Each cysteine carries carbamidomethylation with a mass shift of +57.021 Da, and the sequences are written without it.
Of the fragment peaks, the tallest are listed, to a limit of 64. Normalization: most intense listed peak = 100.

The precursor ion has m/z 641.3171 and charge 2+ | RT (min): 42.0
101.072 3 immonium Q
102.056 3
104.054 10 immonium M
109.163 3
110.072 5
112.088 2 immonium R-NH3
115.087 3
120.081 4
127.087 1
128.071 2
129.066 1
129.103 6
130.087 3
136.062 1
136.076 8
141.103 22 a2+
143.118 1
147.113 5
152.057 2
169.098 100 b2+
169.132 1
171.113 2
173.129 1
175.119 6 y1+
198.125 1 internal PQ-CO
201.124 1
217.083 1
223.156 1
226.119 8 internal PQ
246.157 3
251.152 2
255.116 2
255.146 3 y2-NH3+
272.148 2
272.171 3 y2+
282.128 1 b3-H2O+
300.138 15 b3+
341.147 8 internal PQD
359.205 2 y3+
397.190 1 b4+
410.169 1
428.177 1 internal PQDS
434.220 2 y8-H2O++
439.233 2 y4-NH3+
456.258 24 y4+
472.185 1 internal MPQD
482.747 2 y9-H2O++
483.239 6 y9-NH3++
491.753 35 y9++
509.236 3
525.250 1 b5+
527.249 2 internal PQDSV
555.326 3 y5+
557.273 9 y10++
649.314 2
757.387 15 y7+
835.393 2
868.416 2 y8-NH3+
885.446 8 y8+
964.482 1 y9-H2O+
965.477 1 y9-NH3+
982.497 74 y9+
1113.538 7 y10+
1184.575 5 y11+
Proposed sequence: PAMPQDSVPSPR
Match confidence: near certain
Molecular formula: C54H88N16O18S
Calculated monoisotopic mass: 1280.6183 Da
Precursor error: +1.0 ppm
Share of listed intensity explained: 84%
Bonds covered: 10 of 11
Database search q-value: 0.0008
Protein: ATP-citrate synthase (ACLY, P53396)
Position in protein: 472-483
Measured neutral mass: 1280.620 Da
Order not fixed by the main ion series: D6-S7

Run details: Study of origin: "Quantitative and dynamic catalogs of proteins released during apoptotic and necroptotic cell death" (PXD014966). The specimen is from Homo sapiens. The study maps proteins released by human myeloid cells undergoing TNF-induced apoptosis or necroptosis using label-free proteomics in time-course experiments. These runs are total proteomes of cells treated with vehicle, a caspase inhibitor, or TNF plus a SMAC mimetic for 1 to 7 hours. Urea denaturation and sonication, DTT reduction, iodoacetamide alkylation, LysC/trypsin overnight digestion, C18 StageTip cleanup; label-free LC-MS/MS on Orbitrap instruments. The enzyme used for digestion was trypsin. Fragmentation by HCD.